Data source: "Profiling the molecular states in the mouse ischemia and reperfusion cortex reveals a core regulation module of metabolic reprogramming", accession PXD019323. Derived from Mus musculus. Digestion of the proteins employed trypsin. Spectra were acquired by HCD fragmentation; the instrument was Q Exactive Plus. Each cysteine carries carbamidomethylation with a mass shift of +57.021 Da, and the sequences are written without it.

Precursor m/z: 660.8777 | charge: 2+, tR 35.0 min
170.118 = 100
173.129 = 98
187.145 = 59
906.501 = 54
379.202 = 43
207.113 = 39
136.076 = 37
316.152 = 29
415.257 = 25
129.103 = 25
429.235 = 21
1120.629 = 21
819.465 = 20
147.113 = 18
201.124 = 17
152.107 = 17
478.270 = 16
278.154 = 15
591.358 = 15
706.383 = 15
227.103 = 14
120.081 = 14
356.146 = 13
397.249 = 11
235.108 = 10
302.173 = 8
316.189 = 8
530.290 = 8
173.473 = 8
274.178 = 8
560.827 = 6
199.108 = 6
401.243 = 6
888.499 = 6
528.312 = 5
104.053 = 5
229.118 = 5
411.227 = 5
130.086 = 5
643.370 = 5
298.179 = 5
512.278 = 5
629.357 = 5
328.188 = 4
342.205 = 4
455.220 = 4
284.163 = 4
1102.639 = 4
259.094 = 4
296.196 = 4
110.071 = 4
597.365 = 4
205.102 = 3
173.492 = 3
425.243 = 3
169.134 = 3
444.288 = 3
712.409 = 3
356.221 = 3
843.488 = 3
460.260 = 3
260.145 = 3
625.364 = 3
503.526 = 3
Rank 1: SLK(hib)SLDLVTMK - 90%
Theoretical neutral mass: 1319.7370 Da
Mass error: +2.9 ppm
Peptide ends: one end was not made by the enzyme
Order not shown by the fragments: S1-L2
Fragment matches: 104.053 = immonium M, 129.103 = y1-H2O+, 130.086 = y1-NH3+, 147.113 = y1+, 173.129 = a2+, 201.124 = b2+, 229.118 = int LD, 260.145 = y2-H2O+, 274.178 = int K(hib)S-CO, 278.154 = y2+, 284.163 = int K(hib)S-H2O, 302.173 = int K(hib)S, 316.152 = int SLD, 328.188 = int DLV, 342.205 = int LDL, 379.202 = y3+, 397.249 = b3-H2O+, 415.257 = b3+, 429.235 = int SLDL, 460.260 = y4-H2O+, 478.270 = y4+, 591.358 = y5+, 597.365 = b5-H2O+, 706.383 = y6+, 819.465 = y7+, 843.488 = b7+, 906.501 = y8+, 1120.629 = y9+